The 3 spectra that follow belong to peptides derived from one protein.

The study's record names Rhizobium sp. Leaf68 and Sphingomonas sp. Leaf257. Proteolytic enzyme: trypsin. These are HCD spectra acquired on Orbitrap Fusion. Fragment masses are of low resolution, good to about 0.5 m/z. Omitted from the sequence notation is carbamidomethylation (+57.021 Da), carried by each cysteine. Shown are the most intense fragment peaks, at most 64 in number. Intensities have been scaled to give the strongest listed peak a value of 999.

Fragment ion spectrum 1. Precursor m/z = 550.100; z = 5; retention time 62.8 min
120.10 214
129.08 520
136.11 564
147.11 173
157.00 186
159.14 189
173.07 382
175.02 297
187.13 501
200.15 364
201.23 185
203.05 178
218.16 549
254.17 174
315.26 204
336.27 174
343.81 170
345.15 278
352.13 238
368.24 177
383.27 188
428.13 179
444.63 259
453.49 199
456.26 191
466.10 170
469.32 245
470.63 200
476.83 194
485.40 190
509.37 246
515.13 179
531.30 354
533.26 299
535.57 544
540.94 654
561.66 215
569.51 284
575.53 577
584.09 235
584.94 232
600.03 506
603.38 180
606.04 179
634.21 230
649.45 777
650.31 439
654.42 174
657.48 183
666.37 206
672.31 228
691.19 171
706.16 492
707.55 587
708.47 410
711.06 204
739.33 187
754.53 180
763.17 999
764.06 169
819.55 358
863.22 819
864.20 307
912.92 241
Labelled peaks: 147.11 [y1 +K], 218.16 [y2 +A], 575.53 [y5 +EID], 672.31 [y6 +P], 535.57 [y9 2+ +IRK], 600.03 [y10 2+ +E], 649.45 [y11 2+ +V], 706.16 [y12 2+ +I], 763.17 [y13 2+ +N], 819.55 [y14 2+ +L], 863.22 [y15 2+ +S], 912.92 [y16 2+ +V], 533.26 [b5], 634.21 [b6 +T], 129.08 [y1-H2O], 200.15 [y2-H2O], 315.26 [y3-H2O], 654.42 [y6-H2O], 368.24 [b4-H2O]
Sequence: KLGSM(ox)TSSDVSLNIVEIRKPEIDAK (99%)

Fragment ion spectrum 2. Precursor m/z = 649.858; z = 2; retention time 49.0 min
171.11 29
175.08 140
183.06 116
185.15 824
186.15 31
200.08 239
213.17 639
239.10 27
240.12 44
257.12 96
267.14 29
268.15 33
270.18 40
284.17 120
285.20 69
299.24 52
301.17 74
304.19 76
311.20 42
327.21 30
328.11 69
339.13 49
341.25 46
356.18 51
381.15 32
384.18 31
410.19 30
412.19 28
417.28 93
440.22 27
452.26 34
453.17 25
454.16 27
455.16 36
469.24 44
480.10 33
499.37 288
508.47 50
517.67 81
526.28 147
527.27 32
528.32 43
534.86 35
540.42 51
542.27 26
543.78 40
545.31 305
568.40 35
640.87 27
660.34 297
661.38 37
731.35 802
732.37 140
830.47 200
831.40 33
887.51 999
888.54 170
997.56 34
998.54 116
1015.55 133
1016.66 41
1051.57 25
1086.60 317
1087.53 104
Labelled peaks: 175.08 [y1 +R], 304.19 [y2 +E], 417.28 [y3 +L], 545.31 [y4 +Q], 660.34 [y5 +D], 731.35 [y6 +A], 830.47 [y7 +V], 887.51 [y8 +G], 1015.55 [y9 +Q], 508.47 [y9 2+], 1086.60 [y10 +A], 543.78 [y10 2+], 213.17 [b2 +LV], 284.17 [b3 +A], 412.19 [b4 +Q], 469.24 [b5 +G], 568.40 [b6 +V], 528.32 [y4-NH3], 997.56 [y9-H2O], 998.54 [y9-NH3], 499.37 [y9-H2O 2+], 452.26 [b5-NH3], 185.15 [a2], 540.42 [a6], 640.87 [precursor-H2O 2+], 661.38 [y5 iso1], 732.37 [y6 iso1], 831.40 [y7 iso1], 888.54 [y8 iso1], 1016.66 [y9 iso1], 1087.53 [y10 iso1]
Sequence: LVAQGVADQLER (99%)

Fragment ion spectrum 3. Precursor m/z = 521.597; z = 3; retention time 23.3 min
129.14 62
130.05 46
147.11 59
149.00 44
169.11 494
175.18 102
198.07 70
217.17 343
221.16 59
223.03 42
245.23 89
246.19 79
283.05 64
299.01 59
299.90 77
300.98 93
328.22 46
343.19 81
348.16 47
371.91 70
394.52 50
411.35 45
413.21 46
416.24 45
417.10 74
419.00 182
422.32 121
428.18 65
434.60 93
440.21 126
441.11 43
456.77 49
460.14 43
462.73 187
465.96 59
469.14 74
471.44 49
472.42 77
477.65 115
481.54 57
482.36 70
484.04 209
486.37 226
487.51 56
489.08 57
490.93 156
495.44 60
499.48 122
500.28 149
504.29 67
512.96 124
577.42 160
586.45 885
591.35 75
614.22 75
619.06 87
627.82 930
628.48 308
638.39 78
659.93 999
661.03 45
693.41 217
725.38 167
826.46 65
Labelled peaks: 175.18 [y1 +R], 343.19 [y3 +PA], 499.48 [y4 +R], 371.91 [y7 2+ +SGV], 422.32 [y8 2+ +T], 486.37 [y9 2+ +Q], 586.45 [y11 2+ +EA], 725.38 [y13 2+ +MM(ox)], 245.23 [b2 +LM], 482.36 [y4-NH3], 512.96 [y10-H2O 2+], 577.42 [y11-H2O 2+], 217.17 [a2]
Sequence: LMM(ox)EAQTSGVRPAR (99%)

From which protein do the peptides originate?
30S ribosomal protein S3 (rpsC, A0ABU5LVW4, Sphingomonas sanguinis).

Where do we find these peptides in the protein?
KLGSMTSSDVSLNIVEIRKPEIDAK (90-114), LVAQGVADQLER (115-126), LMMEAQTSGVRPAR (218-231).

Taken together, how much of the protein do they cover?
Sequence coverage is 22% (51 of 236 residues).